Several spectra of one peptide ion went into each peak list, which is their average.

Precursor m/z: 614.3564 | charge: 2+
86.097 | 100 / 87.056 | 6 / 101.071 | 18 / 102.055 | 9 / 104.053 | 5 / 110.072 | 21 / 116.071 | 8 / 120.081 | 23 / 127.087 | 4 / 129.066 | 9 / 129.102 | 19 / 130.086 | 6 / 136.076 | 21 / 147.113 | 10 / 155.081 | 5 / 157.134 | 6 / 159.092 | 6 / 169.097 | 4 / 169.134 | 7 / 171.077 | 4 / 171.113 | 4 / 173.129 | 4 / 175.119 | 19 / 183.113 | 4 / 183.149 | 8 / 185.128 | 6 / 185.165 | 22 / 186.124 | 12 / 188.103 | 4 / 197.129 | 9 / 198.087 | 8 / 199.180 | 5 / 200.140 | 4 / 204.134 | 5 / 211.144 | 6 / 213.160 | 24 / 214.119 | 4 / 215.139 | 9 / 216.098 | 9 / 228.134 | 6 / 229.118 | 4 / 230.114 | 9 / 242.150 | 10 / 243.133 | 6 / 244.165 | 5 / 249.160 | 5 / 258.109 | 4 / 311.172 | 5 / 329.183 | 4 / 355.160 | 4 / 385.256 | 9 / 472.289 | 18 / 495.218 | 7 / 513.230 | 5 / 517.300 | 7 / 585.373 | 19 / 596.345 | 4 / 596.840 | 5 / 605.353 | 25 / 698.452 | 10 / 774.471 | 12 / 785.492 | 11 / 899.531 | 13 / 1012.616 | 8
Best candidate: QSLNSLLSPLR
Probability correct: 99%
Next best: -
Modifications: none
Calculated monoisotopic mass: 1226.6983 Da
Order not fixed by the main ion series: Q1-S2, P9-L10
Assigned peaks:
  175.119 y1 +R
  385.256 y3 +PL
  472.289 y4 +S
  585.373 y5 +L
  698.452 y6 +L
  785.492 y7 +S
  899.531 y8 +N
  1012.616 y9 +L
  216.098 b2 +QS
  329.183 b3 +L
  198.087 b2-H2O
  311.172 b3-H2O
  513.230 b5-NH3
  101.071 a1
  188.103 a2
  605.353 p-H2O++
  183.149 internal PL-CO
  200.140 internal LN-CO
  211.144 internal PL
  228.134 internal LN
  86.097 immonium L/I
  87.056 immonium N

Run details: Sample source (organism): Escherichia coli. Precursors were fragmented using HCD.